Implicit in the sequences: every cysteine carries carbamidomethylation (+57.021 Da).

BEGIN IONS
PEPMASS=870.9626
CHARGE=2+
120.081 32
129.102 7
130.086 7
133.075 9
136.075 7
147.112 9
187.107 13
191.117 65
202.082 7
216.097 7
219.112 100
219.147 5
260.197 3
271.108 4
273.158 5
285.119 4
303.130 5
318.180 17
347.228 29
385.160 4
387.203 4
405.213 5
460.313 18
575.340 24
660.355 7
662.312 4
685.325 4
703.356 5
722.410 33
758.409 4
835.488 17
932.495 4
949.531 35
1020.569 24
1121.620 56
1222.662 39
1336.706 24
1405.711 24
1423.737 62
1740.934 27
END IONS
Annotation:
147.112  y_1
260.197  y_2
347.228  y_3
460.313  y_4
575.340  y_5
722.410  y_6
835.488  y_7
949.531  y_8
1020.569  y_9
1121.620  y_10
1222.662  y_11
1336.706  y_12
1423.737  y_13
219.112  b_2
318.180  b_3
405.213  b_4
129.102  y_1-H2O
130.086  y_1-NH3
932.495  y_8-NH3
1405.711  y_13-H2O
387.203  b_4-H2O
191.117  a_2
187.107  int VS
202.082  int SN
216.097  int NT
285.119  int SNT-H2O
303.130  int SNT
120.081  imm(F)
Leading candidate: AFVSNTTANLFDISLK
Confidence: almost certain
Runners-up: nothing close
Modified residues: none
Calculated monoisotopic mass: 1739.9094 Da
Explained intensity: 89%
Cleavages seen: 14 of 15
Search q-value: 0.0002
Measured neutral mass: 1739.911 Da
Order not shown by the fragments: A1-F2

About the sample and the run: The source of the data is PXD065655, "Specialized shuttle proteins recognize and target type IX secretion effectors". Species: Flavobacterium johnsoniae. The sample: strain: CJ1827 (streptomycin-resistant derivative of ATCC 17061); material: cell lysate; medium: Casitone Yeast Extract (CYE); extract: anti-GFP co-immunoprecipitation after DSSO cross-linking. Protease for the digest: trypsin. Instrument of acquisition: Q Exactive Plus. Fragment peaks have been charge-reduced to 1+ wherever their charge could be determined.